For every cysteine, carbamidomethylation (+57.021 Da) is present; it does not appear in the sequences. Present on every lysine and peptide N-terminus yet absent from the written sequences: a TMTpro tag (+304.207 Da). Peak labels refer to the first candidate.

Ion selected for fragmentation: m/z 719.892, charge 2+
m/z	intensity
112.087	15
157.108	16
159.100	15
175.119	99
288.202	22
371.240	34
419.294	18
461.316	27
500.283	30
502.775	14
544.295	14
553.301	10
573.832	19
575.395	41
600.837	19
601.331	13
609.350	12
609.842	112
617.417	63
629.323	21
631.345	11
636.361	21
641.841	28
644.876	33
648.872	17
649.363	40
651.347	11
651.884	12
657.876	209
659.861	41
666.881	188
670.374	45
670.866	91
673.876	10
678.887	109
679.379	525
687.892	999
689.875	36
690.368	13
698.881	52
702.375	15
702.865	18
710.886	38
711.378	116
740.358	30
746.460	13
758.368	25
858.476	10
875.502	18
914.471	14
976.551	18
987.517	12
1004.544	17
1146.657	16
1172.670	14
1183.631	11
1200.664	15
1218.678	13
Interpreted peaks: y1 +R = 175.12; y2 +I = 288.20; b1 +R = 461.32; b2 +R = 617.42; b3 +E = 746.46; b4 +E = 875.50; b5 +E = 1004.54; b5^2+ = 502.78; y1-H2O = 157.11; y3-CH4SO = 371.24; y4-CH4SO = 500.28; y5-CH4SO = 629.32; y6-CH4SO = 758.37; y7-CH4SO = 914.47; b4-NH3 = 858.48; b5-NH3 = 987.52; b7-CH4SO = 1200.66; a5 = 976.55; precursor-CH4SO^2+ = 687.89; precursor-H2O^2+ = 710.89; precursor-NH3^2+ = 711.38; imm R-NH3 = 112.09
Proposed sequence: RREEEM[+15.9949]IR (confidence 0.90)
Molecular formula: C52[13C]7H104N18[15N]2O19S
Calculated monoisotopic mass: 1437.7683 Da
Cleavages seen: 7 of 7
Protein match: Paraspeckle component 1 (PSPC1, Q8WXF1)
Position in protein: 358-365
Taxon: Homo sapiens
Observed mass: 1437.769 Da

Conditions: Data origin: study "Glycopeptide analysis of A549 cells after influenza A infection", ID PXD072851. Conditions of this sample: organism: Homo sapiens; influenza A virus; strain: A549; material: cells; fraction: F14. Enzymatic digestion was performed using trypsin. Fragmentation by HCD.